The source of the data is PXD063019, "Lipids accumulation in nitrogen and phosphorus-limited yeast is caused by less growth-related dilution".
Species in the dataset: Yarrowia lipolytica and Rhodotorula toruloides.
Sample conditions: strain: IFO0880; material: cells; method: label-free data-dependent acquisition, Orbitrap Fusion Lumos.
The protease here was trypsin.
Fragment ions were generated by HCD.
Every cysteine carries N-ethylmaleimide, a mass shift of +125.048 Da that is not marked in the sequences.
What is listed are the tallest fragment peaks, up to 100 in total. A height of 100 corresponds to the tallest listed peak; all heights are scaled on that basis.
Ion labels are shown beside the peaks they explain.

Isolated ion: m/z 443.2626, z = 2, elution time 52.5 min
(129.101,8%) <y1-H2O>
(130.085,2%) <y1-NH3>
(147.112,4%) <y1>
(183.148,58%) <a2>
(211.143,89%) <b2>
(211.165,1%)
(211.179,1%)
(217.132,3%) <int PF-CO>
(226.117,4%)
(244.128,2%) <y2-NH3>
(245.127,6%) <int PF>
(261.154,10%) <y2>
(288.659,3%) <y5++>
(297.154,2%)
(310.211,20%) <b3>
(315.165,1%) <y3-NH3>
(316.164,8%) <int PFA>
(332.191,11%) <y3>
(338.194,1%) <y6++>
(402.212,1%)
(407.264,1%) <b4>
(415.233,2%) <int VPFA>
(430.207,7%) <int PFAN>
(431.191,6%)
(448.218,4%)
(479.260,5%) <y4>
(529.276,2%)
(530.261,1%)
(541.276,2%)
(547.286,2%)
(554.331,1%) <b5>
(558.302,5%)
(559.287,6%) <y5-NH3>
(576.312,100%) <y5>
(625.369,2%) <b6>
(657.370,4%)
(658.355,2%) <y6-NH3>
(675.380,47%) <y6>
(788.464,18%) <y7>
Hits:
#1 PLVPFANK (very high)
Modifications: none
Chemical formula: C43H68N10O10
Monoisotopic mass: 884.5120 Da
Precursor mass error: -1.5 ppm
Share of listed intensity explained: 93%
Bonds covered: 7 of 7
Measured neutral mass: 884.511 Da